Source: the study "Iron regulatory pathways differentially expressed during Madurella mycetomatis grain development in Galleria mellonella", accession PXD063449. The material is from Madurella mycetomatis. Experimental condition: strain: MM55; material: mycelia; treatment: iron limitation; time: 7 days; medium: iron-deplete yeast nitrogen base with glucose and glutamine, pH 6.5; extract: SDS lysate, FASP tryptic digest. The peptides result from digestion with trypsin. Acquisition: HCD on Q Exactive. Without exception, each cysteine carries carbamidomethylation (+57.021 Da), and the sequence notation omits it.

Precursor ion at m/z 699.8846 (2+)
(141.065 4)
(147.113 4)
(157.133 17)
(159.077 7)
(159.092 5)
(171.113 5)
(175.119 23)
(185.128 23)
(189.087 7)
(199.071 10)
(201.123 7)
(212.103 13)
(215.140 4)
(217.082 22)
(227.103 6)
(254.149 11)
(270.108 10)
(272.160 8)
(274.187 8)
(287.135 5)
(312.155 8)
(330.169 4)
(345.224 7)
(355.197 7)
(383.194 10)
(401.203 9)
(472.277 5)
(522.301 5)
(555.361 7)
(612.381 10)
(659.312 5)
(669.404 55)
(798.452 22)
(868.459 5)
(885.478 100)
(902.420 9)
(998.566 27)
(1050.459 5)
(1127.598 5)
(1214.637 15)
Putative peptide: LASEISEGGPIAVR
Confidence: firm
PTMs: none | Elemental formula: C60H103N17O21 | Monoisotopic mass: 1397.7514 Da | Precursor error: +2.3 ppm | Intensity explained: 84% | Bond coverage: 11 of 13 | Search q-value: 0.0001 | Stretches of unproven order: L1-A2, P10-I11
Annotation:
(141.065 4) <AS-H2O internal>
(147.113 4) <?>
(157.133 17) <a2>
(159.077 7) <AS internal>
(159.092 5) <?>
(171.113 5) <AV internal>
(175.119 23) <y1>
(185.128 23) <b2>
(189.087 7) <SE-CO internal>
(199.071 10) <SE-H2O internal>
(201.123 7) <IS internal>
(212.103 13) <GGP internal>
(215.140 4) <?>
(217.082 22) <SE internal>
(227.103 6) <?>
(254.149 11) <b3-H2O>
(270.108 10) <?>
(272.160 8) <b3>
(274.187 8) <y2>
(287.135 5) <?>
(312.155 8) <?>
(330.169 4) <?>
(345.224 7) <y3>
(355.197 7) <?>
(383.194 10) <b4-H2O>
(401.203 9) <b4>
(472.277 5) <?>
(522.301 5) <?>
(555.361 7) <y5>
(612.381 10) <y6>
(659.312 5) <?>
(669.404 55) <y7>
(798.452 22) <y8>
(868.459 5) <y9-NH3>
(885.478 100) <y9>
(902.420 9) <?>
(998.566 27) <y10>
(1050.459 5) <?>
(1127.598 5) <y11>
(1214.637 15) <y12>